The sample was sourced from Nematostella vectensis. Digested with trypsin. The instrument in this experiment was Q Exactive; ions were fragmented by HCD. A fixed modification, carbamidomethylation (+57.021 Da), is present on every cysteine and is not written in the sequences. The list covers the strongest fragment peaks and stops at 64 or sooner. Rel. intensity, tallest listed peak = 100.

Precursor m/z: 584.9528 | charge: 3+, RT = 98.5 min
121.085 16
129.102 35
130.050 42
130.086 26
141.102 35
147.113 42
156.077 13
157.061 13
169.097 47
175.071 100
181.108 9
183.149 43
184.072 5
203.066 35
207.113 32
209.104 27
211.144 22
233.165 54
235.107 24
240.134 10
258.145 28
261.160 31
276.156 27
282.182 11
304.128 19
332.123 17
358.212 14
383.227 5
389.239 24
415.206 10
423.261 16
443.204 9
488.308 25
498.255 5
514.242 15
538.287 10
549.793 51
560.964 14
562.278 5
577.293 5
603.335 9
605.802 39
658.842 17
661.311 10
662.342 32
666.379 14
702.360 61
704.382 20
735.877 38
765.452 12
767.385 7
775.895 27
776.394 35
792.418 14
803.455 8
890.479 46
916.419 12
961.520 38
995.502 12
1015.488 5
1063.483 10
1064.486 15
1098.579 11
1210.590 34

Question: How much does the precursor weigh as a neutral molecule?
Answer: The m/z less the proton mass (1.00728), all multiplied by 3, is 1751.837 Da.

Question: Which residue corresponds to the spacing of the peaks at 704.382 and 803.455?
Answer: Peak-to-peak difference 99.073; matches valine (V), residue mass 99.068.

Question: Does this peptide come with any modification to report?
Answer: No, nothing to report.

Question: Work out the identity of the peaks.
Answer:
ion	m/z
y1 +K	147.11
y2 +E	276.16
y3 +L	389.24
y4 +V	488.31
y5 +D	603.34
y6 +T	704.38
y7 +V	803.46
y8 +S	890.48
y9 +A	961.52
y10 +H	1098.58
y10^2	549.79
y12^2 +FA	658.84
y13^2 +S	702.36
y14^2 +F	775.90
b2 +DS	203.07
y1-H2O	129.10
y1-NH3	130.09
y2-H2O	258.15
y14-NH3^2	767.39
b3-H2O	332.12
a2	175.07
internal AH-CO	181.11
internal SF-CO	207.11
internal AH	209.10
internal SF	235.11
internal SFAH	443.20
y14^2 13C	776.39

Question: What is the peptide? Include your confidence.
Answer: DSFSFAHASVTDVLEK
Assignment confidence: confident

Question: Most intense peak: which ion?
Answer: What appears at m/z 175.071 is a2, namely the first 2 residues (DS), charge 1+, minus CO.

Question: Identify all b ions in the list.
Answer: b2.

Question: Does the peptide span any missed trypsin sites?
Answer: No site was missed.

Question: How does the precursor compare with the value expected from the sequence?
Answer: Theoretical m/z = 584.9528, thus error = 0.0 ppm.